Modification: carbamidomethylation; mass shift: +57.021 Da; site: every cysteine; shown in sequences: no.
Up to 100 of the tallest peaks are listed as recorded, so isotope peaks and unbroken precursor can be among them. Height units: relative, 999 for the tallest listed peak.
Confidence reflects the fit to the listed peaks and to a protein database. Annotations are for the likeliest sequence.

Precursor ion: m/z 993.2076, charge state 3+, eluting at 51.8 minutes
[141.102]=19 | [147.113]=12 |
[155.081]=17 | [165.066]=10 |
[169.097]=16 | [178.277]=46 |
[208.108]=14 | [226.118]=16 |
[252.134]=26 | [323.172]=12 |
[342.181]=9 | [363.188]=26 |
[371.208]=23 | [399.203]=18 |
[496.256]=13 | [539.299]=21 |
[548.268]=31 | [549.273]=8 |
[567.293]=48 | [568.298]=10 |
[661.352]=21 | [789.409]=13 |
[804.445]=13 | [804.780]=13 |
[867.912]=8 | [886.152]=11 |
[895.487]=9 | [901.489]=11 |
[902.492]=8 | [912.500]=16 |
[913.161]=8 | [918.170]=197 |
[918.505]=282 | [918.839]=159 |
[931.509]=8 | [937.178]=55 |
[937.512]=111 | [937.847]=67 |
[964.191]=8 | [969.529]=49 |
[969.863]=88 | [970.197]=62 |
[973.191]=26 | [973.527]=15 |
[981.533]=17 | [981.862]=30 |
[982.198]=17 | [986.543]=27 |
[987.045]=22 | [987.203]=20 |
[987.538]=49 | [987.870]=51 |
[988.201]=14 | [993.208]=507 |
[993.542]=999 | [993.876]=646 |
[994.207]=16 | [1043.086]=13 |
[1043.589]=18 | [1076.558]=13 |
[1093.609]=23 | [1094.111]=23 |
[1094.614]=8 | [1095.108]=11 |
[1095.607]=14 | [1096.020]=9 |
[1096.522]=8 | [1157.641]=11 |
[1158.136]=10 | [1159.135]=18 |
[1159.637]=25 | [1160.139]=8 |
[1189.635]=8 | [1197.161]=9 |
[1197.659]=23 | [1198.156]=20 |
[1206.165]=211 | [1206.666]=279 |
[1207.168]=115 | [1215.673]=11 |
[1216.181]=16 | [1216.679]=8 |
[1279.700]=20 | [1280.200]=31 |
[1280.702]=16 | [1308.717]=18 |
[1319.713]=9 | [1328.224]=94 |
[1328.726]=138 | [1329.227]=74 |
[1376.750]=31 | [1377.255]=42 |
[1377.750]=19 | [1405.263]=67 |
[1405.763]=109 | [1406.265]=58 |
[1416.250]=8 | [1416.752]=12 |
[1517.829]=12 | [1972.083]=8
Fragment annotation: 147.113 y1, 363.188 y3, 548.268 y5, 661.352 y6, 789.409 y7, 1076.558 y10, 1189.635 y11, 1517.829 y14, 901.489 y17^2, 1972.083 y19, 986.543 y19^2, 1043.086 y20^2, 1093.609 y21^2, 1157.641 y22^2, 1206.165 y23^2, 1279.700 y24^2, 1328.224 y25^2, 1376.750 y26^2, 918.170 y26^3, 1405.263 y27^2, 937.178 y27^3, 969.529 y28^3, 169.097 b2, 226.118 b3, 323.172 b4, 567.293 b6, 1159.135 b23^2, 1215.673 b24^2, 1416.250 b28^2, 1197.161 y23-H2O^2, 1197.659 y23-NH3^2, 1319.713 y25-NH3^2, 208.108 b3-H2O, 141.102 a2, 539.299 a6, 987.203 parent-H2O^3, 987.538 parent-NH3^3, 993.208 parent^3, 155.081 int(PG), 252.134 int(PGP), 342.181 int(PPF), 399.203 int(GPPF), 496.256 int(PGPPF), 549.273 y5 isotope, 568.298 b6 isotope, 918.505 y26^3 isotope, 918.839 y26^3 2nd isotope, 937.512 y27^3 isotope, 937.847 y27^3 2nd isotope, 969.863 y28^3 isotope, 970.197 y28^3 2nd isotope, 987.045 y19^2 isotope, 987.870 parent-NH3^3 isotope, 988.201 parent-NH3^3 2nd isotope, 993.542 parent^3 isotope, 993.876 parent^3 2nd isotope, 994.207 parent^3 3rd isotope, 1043.589 y20^2 isotope, 1094.111 y21^2 isotope, 1094.614 y21^2 2nd isotope, 1095.108 y21^2 3rd isotope, 1158.136 y22^2 isotope, 1159.637 b23^2 isotope, 1160.139 b23^2 2nd isotope, 1198.156 y23-NH3^2 isotope, 1206.666 y23^2 isotope, 1207.168 y23^2 2nd isotope, 1216.181 b24^2 isotope, 1216.679 b24^2 2nd isotope, 1280.200 y24^2 isotope, 1280.702 y24^2 2nd isotope, 1328.726 y25^2 isotope, 1329.227 y25^2 2nd isotope, 1377.255 y26^2 isotope, 1377.750 y26^2 2nd isotope, 1405.763 y27^2 isotope, 1406.265 y27^2 2nd isotope, 1416.752 b28^2 isotope
Assignment: APGPPFPQTLGIANVATRLSSIQLGQSEK
Assignment confidence: 99%
PTMs: none | Formula: C132H217N37O41 | Theoretical neutral mass: 2976.6033 Da | Bond coverage: 19 of 28 | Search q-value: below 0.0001 | Source protein: Tubulin monoglutamylase TTLL4 (TTLL4, Q14679) | Position in protein: 451-479 | Organism: Homo sapiens | Precursor neutral mass: 2976.601 Da | Order not fixed by the main ion series: G11-I12, A13-V15, A16-R18, S20-I22, G25-Q26, S27-E28

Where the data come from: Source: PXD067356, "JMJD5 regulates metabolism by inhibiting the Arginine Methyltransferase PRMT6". Species listed for the study: Homo sapiens and Mus musculus. The sample: genotype: JMJD5 catalytically dead mutant. The peptides come from proteins digested with trypsin. Tandem mass spectra were obtained on Orbitrap Fusion Lumos by means of HCD fragmentation.